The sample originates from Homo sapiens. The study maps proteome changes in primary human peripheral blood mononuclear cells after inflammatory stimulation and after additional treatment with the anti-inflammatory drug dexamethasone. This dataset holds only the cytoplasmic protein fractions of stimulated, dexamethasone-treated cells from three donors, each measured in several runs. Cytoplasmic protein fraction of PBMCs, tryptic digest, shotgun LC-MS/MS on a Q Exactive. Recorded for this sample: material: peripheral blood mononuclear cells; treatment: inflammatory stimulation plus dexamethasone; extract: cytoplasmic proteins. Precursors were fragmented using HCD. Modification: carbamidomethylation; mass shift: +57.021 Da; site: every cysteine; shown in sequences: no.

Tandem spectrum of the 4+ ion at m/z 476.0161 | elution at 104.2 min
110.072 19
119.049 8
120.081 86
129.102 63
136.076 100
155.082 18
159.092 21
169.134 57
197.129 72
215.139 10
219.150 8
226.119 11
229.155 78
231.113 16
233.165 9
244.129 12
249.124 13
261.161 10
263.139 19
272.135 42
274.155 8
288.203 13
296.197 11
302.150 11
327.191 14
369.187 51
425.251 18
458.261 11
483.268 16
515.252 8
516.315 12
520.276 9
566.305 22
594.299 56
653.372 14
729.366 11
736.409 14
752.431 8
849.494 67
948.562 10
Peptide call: RDPPQYPVVPVHLDRI
Assignment confidence: 99%
Mods: none
Calculated monoisotopic mass: 1900.0319 Da
Share of listed intensity explained: 56%
Bond coverage: 8 of 15
Measured neutral mass: 1900.035 Da
Order not fixed by the main ion series: R1-D2, P4-Q5, Y6-V8, P10-V11, L13-D14, R15-I16
Labelled peaks: 110.072 [imm H], 136.076 [imm Y], 169.134 [PV-CO internal], 197.129 [PV internal], 226.119 [PQ internal], 272.135 [b2], 288.203 [y2], 296.197 [PVV internal], 327.191 [y5++], 369.187 [b3], 425.251 [y7++], 516.315 [y4], 566.305 [b10-H2O++], 594.299 [b5], 653.372 [y5], 849.494 [y7], 948.562 [y8]